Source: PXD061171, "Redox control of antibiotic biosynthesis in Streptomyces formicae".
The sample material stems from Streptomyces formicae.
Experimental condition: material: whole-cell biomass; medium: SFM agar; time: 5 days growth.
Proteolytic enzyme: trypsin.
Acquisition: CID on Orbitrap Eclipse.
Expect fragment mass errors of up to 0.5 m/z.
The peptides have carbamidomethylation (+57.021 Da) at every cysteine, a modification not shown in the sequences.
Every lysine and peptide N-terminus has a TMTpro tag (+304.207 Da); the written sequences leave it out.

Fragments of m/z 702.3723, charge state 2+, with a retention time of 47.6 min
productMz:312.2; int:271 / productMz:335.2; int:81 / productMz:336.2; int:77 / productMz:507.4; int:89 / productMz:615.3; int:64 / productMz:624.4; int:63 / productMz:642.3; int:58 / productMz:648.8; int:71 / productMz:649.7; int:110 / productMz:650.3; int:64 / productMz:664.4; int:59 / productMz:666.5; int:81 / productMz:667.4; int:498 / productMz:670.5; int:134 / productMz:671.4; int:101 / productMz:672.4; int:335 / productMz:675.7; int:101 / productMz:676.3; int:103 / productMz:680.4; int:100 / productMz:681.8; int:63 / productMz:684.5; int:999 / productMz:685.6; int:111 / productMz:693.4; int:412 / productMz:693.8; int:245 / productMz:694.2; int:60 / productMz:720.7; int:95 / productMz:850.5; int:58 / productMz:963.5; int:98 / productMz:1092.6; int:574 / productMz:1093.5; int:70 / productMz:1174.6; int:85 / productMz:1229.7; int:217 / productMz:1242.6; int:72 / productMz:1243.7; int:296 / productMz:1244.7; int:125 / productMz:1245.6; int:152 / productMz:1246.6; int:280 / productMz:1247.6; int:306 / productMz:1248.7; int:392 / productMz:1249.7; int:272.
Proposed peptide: GSQSWIEHR (secure, 99%)
Chemical formula: C55[13C]7H95N17[15N]2O18
Error: +1.6 ppm
From protein: Putative regulator PutR for proline utilization, GntR family (KY5_6923, A0A291QJQ0)
Residues: 182-190
Protein's organism: Streptomyces formicae
Observed mass: 1402.730 Da
Order taken from the database: G1-S4
Assignments: 312.2: y2+, 664.4: b4+, 850.5: b5+, 963.5: b6+, 1092.6: b7+, 1229.7: b8+, 615.3: b8++, 693.4: precursor-H2O++, 1093.5: b7+ M+1